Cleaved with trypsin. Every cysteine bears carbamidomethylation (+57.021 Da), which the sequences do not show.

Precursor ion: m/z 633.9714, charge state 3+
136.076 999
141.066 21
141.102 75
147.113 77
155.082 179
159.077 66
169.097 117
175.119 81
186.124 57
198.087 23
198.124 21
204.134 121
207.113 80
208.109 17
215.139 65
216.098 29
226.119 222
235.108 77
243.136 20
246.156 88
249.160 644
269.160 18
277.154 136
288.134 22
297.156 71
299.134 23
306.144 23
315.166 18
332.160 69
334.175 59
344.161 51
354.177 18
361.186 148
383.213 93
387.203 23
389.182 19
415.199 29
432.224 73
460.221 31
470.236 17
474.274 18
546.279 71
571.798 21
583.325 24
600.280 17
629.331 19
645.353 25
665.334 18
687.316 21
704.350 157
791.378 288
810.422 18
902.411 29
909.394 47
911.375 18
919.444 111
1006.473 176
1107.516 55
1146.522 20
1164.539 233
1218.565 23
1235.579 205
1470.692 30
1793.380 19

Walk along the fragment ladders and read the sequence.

A neutral mass of 1898.892 Da follows from the precursor at m/z 633.9714 with charge 3+.

For the y series, read from the C-terminus and start from water plus a proton (19.018):
y1 175.119: +156.101 = R
y2 246.156: +71.037 = A
y3 383.213: +137.057 = H
y4 546.279: +163.066 = Y
y6 704.350: +158.071 = a gap that may be A + S, or G + T (this step gives no order)
y7 791.378: +87.028 = S
y8 919.444: +128.066 = Q
y9 1006.473: +87.029 = S
y10 1107.516: +101.043 = T
y11 1164.539: +57.023 = G
y12 1235.579: +71.040 = A
Remaining mass between the last y ion and MH+: 664.32 = a stretch of undetermined residues

Starting from a proton (1.007), the b series reads from the N-terminus:
b2 277.154: +276.147 = a gap that may be L/I + Y (this step gives no order)
b3 334.175: +57.021 = G
b(n) 665.334: +331.159 = a stretch of undetermined residues

These singly charged ions give only part of the sequence: [gap 276.147]G[gap 331.159]AGTSQS[gap 158.071]YHAR.

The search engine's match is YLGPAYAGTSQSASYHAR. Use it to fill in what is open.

276.147 Da is YL, whose residues add up to 276.147.
331.159 Da is PAY, whose residues add up to 331.153.
158.071 Da is AS, whose residues add up to 158.069.
Whole peptide: calculated 1898.891 Da, measured 1898.892.

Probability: 99%
Peak identities: 175.119 -> y1 +R, 246.156 -> y2 +A, 383.213 -> y3 +H, 546.279 -> y4 +Y, 704.350 -> y6 +AS, 791.378 -> y7 +S, 919.444 -> y8 +Q, 460.221 -> y8++, 1006.473 -> y9 +S, 1107.516 -> y10 +T, 1164.539 -> y11 +G, 1235.579 -> y12 +A, 277.154 -> b2 +YL, 334.175 -> b3 +G, 665.334 -> b6 +PAY, 687.316 -> y6-NH3, 344.161 -> y6-NH3++, 902.411 -> y8-NH3, 1146.522 -> y11-H2O, 1218.565 -> y12-NH3, 249.160 -> a2, 141.066 -> internal GT-H2O, 141.102 -> internal PA-CO, 155.082 -> internal GP, 159.077 -> internal GT, 169.097 -> internal PA, 198.087 -> internal SQ-H2O, 207.113 -> internal AY-CO, 216.098 -> internal SQ, 226.119 -> internal GPA, 235.108 -> internal AY, 306.144 -> internal AYA, 332.160 -> internal PAY, 389.182 -> internal GPAY, 136.076 -> imm Y